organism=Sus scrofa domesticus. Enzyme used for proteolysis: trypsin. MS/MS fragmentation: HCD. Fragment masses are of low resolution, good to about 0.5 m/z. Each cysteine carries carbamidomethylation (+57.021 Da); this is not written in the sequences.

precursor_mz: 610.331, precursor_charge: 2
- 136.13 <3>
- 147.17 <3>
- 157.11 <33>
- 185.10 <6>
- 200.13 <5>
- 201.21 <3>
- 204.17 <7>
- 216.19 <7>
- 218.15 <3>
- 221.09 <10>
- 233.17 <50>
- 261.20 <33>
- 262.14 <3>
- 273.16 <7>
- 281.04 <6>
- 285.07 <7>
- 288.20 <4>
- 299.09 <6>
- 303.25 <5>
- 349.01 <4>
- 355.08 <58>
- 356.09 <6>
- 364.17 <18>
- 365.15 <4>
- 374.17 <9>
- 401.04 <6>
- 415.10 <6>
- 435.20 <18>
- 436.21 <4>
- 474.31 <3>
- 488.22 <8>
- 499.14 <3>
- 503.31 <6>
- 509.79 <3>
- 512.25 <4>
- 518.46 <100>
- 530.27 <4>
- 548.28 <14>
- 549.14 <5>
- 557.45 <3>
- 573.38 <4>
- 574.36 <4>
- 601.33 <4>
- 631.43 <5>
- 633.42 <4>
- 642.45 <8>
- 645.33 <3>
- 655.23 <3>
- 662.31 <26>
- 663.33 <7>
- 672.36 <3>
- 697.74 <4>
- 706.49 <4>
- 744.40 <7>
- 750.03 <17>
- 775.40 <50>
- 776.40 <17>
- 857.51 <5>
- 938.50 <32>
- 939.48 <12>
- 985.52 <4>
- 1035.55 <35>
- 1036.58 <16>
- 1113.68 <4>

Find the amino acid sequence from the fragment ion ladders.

The neutral mass calculated from the precursor m/z 610.331 and charge 2+ is 1218.647 Da.

y ladder as read from the C-terminus, with water plus a proton (19.018) as the base:
y1 147.17: +128.15 = K/Q
y2 204.17: +57.00 = G
y3 364.17: +160.00 = C(+57.02)
y4 435.20: +71.03 = A
y5 548.28: +113.08 = L/I
y6 662.31: +114.03 = N
y7 775.40: +113.09 = L/I
y8 938.50: +163.10 = Y
y9 1035.55: +97.05 = P
Remainder from the last y ion to MH+: 184.10 = a gap that could be A + L/I, or P + S

b ions, from the N-terminus, starting at a proton (1.007):
b2 185.10: +184.09 = a gap that could be A + L/I, or P + S
b? 672.36: +487.26 = unidentified residues

The steps fix [184.09 Da]PYLNLACG(K/Q), where a mass stands for residues that they leave open. Read L as L or I.

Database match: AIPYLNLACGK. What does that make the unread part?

AI accounts for the 184.09 gap (calc. 184.121).
Calculated mass 1218.643 Da; observed 1218.647 Da.

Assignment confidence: near certain
What each peak is:
y1: 147.17
y2: 204.17
y3: 364.17
y4: 435.20
y5: 548.28
y6: 662.31
y7: 775.40
y8: 938.50
y9: 1035.55
y9++: 518.46
b2: 185.10
b6: 672.36
y6-NH3: 645.33
a2: 157.11
parent-H2O++: 601.33
immonium Y: 136.13
y3 isotope: 365.15
y4 isotope: 436.21
y5 isotope: 549.14
y6 isotope: 663.33
y7 isotope: 776.40
y8 isotope: 939.48
y9 isotope: 1036.58